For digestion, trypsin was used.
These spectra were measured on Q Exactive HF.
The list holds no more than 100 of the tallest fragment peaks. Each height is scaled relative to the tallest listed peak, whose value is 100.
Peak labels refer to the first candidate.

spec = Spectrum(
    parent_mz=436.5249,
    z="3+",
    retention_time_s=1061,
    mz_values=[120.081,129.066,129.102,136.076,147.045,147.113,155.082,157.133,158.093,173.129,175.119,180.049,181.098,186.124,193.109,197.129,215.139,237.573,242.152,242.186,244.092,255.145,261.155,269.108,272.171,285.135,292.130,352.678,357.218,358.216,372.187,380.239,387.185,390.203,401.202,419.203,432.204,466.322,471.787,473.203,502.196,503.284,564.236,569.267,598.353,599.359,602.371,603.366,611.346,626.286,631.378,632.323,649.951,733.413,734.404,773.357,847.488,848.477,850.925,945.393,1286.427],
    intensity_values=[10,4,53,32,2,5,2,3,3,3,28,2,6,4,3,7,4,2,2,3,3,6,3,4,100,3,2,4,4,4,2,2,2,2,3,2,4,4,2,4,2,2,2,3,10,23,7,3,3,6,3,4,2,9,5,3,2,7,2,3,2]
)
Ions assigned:
175.12 y1
272.17 y2
432.20 y3
569.27 y4
285.14 y4++
626.29 y5
773.36 y6
387.19 y6++
945.39 y8
473.20 y8++
292.13 b2
158.09 y1-NH3
255.15 y2-NH3
564.24 y10-NH3++
129.07 int AG
244.09 int AGD
120.08 immonium F
136.08 immonium Y
Possible sequences:
* YQAGDFGHC[Carbamidomethyl]PR (very high, 99%)
Mods: carbamidomethylation on C9 | Elemental formula: C56H78N18O17S | Calculated mass: 1306.5513 Da | Precursor mass error: +1.2 ppm | Bonds covered: 8 of 10 | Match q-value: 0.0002